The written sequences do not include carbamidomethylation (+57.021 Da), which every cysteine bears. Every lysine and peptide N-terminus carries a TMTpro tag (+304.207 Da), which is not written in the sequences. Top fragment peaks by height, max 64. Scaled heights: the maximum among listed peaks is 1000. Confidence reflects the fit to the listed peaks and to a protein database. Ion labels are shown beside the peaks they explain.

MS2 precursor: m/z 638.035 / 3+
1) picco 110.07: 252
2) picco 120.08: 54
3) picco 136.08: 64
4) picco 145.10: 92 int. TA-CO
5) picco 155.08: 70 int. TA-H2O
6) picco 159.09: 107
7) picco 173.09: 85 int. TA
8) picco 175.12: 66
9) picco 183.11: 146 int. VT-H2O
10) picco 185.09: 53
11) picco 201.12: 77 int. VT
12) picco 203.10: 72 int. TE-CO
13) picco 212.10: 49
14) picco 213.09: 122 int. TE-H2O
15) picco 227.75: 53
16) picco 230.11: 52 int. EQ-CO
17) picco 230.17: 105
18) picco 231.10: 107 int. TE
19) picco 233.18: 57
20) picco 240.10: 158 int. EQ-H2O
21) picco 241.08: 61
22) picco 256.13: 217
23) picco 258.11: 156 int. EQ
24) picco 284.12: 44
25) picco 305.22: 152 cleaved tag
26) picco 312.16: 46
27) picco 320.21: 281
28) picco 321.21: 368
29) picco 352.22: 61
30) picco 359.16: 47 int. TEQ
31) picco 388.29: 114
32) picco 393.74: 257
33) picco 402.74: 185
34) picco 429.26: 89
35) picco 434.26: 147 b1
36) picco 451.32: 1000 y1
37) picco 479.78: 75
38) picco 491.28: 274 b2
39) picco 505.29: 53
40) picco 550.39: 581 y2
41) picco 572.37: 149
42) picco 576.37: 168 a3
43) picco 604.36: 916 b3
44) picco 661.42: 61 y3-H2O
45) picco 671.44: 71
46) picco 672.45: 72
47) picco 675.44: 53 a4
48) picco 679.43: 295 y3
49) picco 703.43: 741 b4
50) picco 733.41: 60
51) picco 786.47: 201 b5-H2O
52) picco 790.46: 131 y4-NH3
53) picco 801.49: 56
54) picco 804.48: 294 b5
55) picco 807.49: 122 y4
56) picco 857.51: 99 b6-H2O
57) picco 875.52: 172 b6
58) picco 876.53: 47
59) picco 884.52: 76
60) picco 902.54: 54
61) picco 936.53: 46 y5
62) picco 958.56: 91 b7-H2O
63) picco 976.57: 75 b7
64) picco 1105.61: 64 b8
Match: EGIVTATEQEVK (99%)
Mods: only the fixed ones; Monoisotopic mass: 1911.0810 Da; Matched intensity: 68%; Bonds covered: 11 of 11; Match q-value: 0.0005; Measured neutral mass: 1911.083 Da; Order not fixed by the main ion series: none

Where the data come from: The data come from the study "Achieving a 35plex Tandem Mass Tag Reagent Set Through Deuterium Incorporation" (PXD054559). The sample analysed here came from Homo sapiens. Recorded for this sample: material: cells. Cleavage enzyme: trypsin. MS/MS fragmentation: HCD.